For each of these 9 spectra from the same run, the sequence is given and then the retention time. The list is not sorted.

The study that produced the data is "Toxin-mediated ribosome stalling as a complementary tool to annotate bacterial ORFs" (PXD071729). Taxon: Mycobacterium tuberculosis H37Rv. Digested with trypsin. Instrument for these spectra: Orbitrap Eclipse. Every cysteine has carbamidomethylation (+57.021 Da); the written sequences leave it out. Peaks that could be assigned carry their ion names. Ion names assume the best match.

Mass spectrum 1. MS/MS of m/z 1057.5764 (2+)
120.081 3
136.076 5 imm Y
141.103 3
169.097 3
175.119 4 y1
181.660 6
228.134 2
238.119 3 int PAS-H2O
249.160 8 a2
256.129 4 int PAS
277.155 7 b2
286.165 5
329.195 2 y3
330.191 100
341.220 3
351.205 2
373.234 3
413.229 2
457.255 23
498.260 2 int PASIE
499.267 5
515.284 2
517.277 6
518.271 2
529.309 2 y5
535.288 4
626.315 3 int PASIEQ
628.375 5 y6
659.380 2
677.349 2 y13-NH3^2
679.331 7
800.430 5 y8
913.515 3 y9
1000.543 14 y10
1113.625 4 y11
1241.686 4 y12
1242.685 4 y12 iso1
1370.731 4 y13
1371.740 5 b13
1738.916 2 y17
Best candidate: LYVPASIEQISLGDVVTGPR [99%]
RT (min): 108.5

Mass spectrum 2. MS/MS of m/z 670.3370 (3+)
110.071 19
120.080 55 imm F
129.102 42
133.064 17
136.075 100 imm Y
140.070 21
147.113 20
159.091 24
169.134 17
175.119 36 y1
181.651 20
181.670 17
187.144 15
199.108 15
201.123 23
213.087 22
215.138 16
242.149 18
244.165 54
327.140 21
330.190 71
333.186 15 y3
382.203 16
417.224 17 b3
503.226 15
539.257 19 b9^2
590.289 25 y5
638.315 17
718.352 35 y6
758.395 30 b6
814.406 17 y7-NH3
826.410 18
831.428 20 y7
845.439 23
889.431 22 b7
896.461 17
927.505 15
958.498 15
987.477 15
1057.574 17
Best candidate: RPYPPFMTSTLQQEASR [99%]
RT (min): 94.2

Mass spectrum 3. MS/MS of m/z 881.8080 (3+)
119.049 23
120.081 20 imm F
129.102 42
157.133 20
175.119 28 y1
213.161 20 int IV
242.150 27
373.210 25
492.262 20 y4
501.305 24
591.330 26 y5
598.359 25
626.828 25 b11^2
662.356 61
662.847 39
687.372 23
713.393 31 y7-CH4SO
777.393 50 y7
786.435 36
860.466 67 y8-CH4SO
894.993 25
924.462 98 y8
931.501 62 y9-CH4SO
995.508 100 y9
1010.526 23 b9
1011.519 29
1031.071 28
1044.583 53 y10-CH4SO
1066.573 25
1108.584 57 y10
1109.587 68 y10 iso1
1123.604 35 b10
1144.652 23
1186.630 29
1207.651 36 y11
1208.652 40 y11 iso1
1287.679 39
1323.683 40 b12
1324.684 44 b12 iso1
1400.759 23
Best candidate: LEKPEAIDNLEAIVLAFDAVM(ox)VAR [99%]
Further peaks fit a co-eluting peptide: SALQNAASIAGLFLTTEAVVADKPEK (3+, m/z 882.14): y3 373.210, y4 501.305, y6 687.372, y7 786.435, y11 1186.630, y12 1287.679, y13 1400.759
RT (min): 125.3

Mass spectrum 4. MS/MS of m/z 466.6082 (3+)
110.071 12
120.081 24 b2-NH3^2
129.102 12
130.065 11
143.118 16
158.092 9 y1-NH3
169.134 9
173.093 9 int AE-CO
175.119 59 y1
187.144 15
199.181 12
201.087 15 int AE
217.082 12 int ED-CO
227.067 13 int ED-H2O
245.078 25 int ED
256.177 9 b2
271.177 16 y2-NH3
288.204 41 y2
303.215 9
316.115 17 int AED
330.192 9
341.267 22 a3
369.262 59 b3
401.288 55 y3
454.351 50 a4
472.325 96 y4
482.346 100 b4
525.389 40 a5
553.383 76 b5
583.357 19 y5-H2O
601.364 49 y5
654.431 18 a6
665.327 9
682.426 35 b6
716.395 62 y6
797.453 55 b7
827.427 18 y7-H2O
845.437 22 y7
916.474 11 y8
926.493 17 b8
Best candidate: RVLIAEDEALIR [99%]
RT (min): 94.0

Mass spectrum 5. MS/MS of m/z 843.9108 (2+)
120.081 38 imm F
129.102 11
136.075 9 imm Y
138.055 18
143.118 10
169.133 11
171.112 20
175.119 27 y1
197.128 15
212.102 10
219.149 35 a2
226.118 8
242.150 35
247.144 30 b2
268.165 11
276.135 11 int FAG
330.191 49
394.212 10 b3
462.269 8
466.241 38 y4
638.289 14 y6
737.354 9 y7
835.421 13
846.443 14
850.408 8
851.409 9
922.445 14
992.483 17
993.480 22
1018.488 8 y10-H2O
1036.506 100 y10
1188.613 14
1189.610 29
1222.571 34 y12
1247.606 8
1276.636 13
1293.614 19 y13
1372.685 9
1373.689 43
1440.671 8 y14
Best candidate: FVFAGEPTTVGDGYAR [99%]
Further peaks fit a co-eluting peptide: VAAAPSPVAAAFNDEVR (2+, m/z 842.94): b2 171.112, b3 242.150, y7 850.408, y9 992.483, y13 1372.685
RT (min): 84.5

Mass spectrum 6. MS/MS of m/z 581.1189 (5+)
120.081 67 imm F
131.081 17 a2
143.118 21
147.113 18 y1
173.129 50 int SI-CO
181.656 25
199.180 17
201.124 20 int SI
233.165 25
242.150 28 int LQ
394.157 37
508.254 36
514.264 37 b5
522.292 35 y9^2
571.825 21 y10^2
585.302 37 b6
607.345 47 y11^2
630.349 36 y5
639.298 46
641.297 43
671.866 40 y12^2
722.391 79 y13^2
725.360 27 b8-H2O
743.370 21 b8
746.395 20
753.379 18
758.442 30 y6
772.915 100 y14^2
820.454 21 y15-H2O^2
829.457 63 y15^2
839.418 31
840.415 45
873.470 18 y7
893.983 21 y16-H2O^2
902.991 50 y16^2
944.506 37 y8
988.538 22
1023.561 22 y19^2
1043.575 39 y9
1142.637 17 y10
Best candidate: SALQNAASIAGLFLTTEAVVADKPEKEK [98%]
RT (min): 117.8

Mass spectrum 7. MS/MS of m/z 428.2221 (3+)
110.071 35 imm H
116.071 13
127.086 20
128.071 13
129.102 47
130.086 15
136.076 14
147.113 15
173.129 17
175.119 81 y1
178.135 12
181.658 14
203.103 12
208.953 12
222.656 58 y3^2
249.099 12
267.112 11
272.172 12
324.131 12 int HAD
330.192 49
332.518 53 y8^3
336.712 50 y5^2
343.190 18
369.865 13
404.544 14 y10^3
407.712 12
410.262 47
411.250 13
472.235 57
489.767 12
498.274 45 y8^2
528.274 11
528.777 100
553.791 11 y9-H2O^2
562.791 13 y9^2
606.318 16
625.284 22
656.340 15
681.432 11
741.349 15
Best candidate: ASEHADVEIRR [99%]
RT (min): 28.8

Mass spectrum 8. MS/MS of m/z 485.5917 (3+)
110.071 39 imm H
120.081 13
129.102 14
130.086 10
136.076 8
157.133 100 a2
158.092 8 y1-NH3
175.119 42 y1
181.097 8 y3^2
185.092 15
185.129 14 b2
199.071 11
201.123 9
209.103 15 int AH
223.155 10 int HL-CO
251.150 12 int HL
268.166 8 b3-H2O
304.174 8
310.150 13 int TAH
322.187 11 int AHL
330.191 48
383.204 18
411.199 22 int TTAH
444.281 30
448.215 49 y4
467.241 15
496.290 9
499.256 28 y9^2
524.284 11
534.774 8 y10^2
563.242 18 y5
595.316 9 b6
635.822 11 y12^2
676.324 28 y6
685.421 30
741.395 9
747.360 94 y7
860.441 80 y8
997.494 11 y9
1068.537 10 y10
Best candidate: AITTAHLALDSADR [99%]
RT (min): 60.0

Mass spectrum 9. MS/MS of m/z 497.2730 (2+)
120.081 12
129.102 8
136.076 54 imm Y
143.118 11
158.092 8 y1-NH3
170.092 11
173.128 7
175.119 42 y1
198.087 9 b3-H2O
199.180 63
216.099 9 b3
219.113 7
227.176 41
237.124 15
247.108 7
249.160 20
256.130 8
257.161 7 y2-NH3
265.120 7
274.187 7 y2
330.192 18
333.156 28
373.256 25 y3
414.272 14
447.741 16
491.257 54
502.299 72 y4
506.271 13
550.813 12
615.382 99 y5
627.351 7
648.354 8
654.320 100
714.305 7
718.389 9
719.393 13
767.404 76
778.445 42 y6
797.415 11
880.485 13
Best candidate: GGTYLEVVR [99%]
RT (min): 62.6